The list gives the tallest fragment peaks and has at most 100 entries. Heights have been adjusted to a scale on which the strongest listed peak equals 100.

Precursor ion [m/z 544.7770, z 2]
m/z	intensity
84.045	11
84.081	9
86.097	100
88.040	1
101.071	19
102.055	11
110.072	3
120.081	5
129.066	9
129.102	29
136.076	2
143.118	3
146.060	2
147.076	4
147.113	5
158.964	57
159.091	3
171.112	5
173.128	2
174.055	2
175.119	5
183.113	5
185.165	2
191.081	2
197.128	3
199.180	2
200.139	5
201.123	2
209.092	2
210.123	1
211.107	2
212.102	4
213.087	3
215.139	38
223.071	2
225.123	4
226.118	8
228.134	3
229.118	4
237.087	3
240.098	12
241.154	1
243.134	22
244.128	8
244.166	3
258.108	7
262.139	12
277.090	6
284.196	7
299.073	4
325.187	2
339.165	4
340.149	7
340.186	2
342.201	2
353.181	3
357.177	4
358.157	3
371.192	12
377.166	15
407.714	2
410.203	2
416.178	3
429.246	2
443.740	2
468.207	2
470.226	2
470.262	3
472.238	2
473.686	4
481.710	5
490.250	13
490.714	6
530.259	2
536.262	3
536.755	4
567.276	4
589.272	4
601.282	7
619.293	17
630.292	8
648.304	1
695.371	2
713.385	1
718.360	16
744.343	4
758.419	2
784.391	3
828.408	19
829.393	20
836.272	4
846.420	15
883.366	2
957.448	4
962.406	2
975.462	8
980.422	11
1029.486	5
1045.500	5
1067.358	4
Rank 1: LEQVELDKD 0.99
Modifications: none | Calculated monoisotopic mass: 1087.5397 Da | Precursor error: -0.2 ppm | Bonds covered: 7 of 8 | Protein's organism: Nitrososphaera viennensis | Neutral mass: 1087.539 Da | Residues the ladder does not order: K8-D9
Annotated peaks: imm L/I (86.097) | a(2) (215.139) | b(2) (243.134) | y(7)-NH3 (829.393) | y(7)-H2O (828.408) | imm Q (101.071) | y(5) (619.293) | y(6) (718.360) | y(3) (377.166) | y(7) (846.420) | y(4) (490.250) | b(3) (371.192) | y(2) (262.139) | EQ-H2O internal (240.098) | imm E (102.055) | imm E-H2O (84.045) | imm K-NH3 (84.081) | y(8) (975.462) | y(2)-H2O (244.128) | ELD-H2O internal (340.149) | y(5)-H2O (601.282) | EQ internal (258.108) | QV-CO internal (200.139) | y(8)-H2O (957.448) | EQV internal (357.177) | EQV-H2O internal (339.165) | b(2)-H2O (225.123) | VE internal (229.118) | b(4) (470.262) | ELD internal (358.157) | QV internal (228.134) | precursor-NH3++ (536.262) | b(3)-H2O (353.181) | VE-H2O internal (211.107) | VE-CO internal (201.123) | y(4)-H2O (472.238) | VEL internal (342.201) | imm D (88.040)

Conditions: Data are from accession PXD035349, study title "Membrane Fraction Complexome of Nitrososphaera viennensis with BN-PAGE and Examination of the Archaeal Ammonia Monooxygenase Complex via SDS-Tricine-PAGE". The sample is from Nitrososphaera viennensis EN76. The sample: strain: EN76; material: membrane fraction; medium: freshwater medium with ammonium chloride and pyruvate; setting: continuous bioreactor culture; extract: n-dodecyl-beta-D-maltoside solubilised membrane proteins, gel bands. Proteolysis: trypsin. Data acquired on Q Exactive HF. Fragment peaks have been charge-reduced to 1+ wherever their charge could be determined.